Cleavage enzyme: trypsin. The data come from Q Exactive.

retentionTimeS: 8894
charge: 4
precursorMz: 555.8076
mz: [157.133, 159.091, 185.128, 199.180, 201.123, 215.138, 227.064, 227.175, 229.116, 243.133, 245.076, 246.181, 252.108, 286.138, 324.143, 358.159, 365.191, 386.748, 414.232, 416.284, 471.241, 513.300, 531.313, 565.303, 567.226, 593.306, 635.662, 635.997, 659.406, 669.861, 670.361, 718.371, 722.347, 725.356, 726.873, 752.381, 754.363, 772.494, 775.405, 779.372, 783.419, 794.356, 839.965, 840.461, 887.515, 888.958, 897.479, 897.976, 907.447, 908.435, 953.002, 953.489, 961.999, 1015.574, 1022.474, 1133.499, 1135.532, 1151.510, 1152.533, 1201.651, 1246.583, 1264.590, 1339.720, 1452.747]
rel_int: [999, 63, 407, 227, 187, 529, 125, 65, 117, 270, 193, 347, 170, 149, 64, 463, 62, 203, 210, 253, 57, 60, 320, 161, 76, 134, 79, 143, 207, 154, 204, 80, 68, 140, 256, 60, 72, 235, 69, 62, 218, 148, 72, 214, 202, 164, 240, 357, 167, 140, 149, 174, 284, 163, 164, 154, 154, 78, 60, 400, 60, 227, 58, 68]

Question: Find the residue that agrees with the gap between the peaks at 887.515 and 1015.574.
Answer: That is a gap of 128.059, so it matches glutamine (Q) (residue mass 128.059).

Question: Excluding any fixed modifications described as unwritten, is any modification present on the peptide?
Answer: No, nothing to report.

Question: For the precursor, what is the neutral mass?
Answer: Neutral mass: 2219.201 Da; formula: (m/z − 1.00728) × 4.

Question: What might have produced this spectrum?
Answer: ALIEDLLNHWQDLKDAVVK
Match confidence: very high
Alternatives: nothing close

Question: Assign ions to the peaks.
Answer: a2 157.133; immonium W 159.091; b2 185.128; int(LI-28) 199.180; int(DL-28) 201.123; int(IE-28) 215.138; int(ED-18) 227.064; int(LI) 227.175; int(DL) 229.116; int(IE) 243.133; int(ED) 245.076; y2 246.181; int(NH) 252.108; int(DAV) 286.138; int(HW) 324.143; int(IED) 358.159; int(LNH) 365.191; y7^2 386.748; int(KDAV) 414.232; y4 416.284; int(LIED) 471.241; y5-18 513.300; y5 531.313; int(HWQD) 567.226; y6 659.406; y11^2 669.861; y11^2+i 670.361; y12-17^2 718.371; y12^2 726.873; y7 772.494; y13^2 783.419; y14^2 839.965; y8 887.515; y15-17^2 888.958; y15^2 897.479; y15^2+i 897.976; y16-18^2 953.002; y16-17^2 953.489; y16^2 961.999; y9 1015.574; y10 1201.651; y12 1452.747

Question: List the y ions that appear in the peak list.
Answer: y2, y4, y5, y6, y7, y8, y9, y10, y11, y12, y13, y14, y15 and y16.